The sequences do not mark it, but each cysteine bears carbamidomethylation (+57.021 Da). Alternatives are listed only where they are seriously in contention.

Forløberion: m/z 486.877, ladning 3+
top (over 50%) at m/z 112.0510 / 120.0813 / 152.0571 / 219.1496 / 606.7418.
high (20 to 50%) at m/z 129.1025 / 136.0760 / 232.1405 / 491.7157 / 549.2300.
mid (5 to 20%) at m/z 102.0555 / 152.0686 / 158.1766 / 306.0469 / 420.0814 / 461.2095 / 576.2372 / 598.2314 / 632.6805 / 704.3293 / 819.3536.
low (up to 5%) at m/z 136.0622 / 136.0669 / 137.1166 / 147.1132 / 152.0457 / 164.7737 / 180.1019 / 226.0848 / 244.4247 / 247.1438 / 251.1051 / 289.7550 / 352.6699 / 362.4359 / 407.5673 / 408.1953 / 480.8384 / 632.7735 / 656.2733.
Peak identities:
  232.1405 y2 +GR
  461.2095 y4 +ND
  576.2372 y5 +D
  704.3293 y6 +K
  352.6699 y6^2+
  819.3536 y7 +D
  491.7157 y8^2+ +Y
  549.2300 y9^2+ +D
  606.7418 y10^2+ +N(+0.98)
  656.2733 y11^2+ +V
  247.1438 b2 +FV
  598.2314 y10-NH3^2+
  219.1496 a2
  120.0813 immonium F
  136.0760 immonium Y
Match: FVN(+0.98)DYDKDNDGR
P(correct): 0.99
Modifications: deamidation on N3
Backbone bonds with an ion: 9 of 11
From protein: Reticulocalbin-2 (RCN2, Q14257)
Protein positions: 235-246
Organism: Homo sapiens
Neutral mass: 1457.609 Da

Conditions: Sample from Homo sapiens. The proteins had been digested by trypsin. Peptide fragmentation: HCD.